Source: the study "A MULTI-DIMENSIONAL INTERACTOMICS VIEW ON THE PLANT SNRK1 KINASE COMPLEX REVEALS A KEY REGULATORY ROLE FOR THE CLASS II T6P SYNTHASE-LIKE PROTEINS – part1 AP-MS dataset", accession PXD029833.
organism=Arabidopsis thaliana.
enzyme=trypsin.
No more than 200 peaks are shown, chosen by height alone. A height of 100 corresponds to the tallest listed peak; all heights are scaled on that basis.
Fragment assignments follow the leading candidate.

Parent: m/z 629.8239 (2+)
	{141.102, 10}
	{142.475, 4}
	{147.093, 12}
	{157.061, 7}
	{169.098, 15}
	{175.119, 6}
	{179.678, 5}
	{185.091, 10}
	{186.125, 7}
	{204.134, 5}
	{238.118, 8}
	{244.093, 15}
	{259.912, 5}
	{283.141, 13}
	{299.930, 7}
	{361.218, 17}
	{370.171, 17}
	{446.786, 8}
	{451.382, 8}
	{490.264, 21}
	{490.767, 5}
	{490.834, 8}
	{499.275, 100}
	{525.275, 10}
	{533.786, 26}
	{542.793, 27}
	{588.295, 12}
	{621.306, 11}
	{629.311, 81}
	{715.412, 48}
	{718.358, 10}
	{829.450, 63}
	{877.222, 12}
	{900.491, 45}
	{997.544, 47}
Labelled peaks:
y1	175.12
y3	361.22
y7	715.41
y8	829.45
y9	900.49
y10	997.54
y10(2+)	499.28
y11(2+)	542.79
y11-H2O(2+)	533.79
b2-H2O	157.06
b3-H2O	244.09
prec-NH3(2+)	621.31
internal PA-CO	141.10
internal PA	169.10
internal SP	185.09
internal PAN	283.14
internal SPAN	370.17
Peptide call: SSSPANSPAVSVR [99%]
Mods: none | Elemental formula: C51H87N17O20 | Calculated mass: 1257.6313 Da | Precursor mass error: +1.5 ppm | Share of listed intensity explained: 68% | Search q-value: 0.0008